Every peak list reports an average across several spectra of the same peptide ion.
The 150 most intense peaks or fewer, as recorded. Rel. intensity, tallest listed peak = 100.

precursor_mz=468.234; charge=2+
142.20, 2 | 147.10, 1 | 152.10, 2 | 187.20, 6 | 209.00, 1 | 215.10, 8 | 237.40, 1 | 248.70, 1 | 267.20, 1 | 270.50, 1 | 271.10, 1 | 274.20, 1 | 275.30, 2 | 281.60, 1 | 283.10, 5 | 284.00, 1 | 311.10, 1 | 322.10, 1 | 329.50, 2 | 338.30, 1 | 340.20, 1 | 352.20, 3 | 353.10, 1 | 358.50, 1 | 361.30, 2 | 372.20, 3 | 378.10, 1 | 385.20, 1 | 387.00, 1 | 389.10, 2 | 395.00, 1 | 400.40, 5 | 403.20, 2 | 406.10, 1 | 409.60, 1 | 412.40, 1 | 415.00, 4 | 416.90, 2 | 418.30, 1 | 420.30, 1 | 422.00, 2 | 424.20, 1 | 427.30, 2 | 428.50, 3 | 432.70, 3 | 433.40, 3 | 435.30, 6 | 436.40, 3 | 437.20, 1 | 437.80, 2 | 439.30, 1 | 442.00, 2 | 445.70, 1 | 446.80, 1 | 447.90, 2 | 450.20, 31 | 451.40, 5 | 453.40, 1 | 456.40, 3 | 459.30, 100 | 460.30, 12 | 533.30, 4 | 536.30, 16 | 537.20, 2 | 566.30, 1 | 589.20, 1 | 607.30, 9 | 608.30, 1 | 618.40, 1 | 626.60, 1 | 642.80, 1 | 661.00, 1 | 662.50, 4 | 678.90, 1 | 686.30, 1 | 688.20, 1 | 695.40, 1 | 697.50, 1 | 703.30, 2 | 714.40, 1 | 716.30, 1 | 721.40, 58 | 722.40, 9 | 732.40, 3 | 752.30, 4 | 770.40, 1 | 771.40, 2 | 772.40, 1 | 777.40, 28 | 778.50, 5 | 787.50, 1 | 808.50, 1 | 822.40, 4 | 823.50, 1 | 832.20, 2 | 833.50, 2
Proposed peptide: LTNATC[Carbamidomethyl]AGK
Match probability: 99%
Other possibilities: n/a
Modified residues: carbamidomethylation on C6
Elemental formula: C37H66N12O14S
Intensity explained: 53%
Backbone bonds with an ion: 6 of 8
Peak annotations:
mz,ion
459.30,prec-H2O 2+
721.40,y7
536.30,y5
607.30,y6
722.40,y7 13C
215.10,b2
435.30,y4
400.40,b4
822.40,y8
732.40,b7
703.30,y7-H2O
537.20,y5 13C
823.50,y8 13C
608.30,y6 13C

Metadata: The analysed material came from Schizosaccharomyces pombe. Spectra were acquired by CID fragmentation. Fragments were measured at unit resolution, so match them within 0.5 m/z.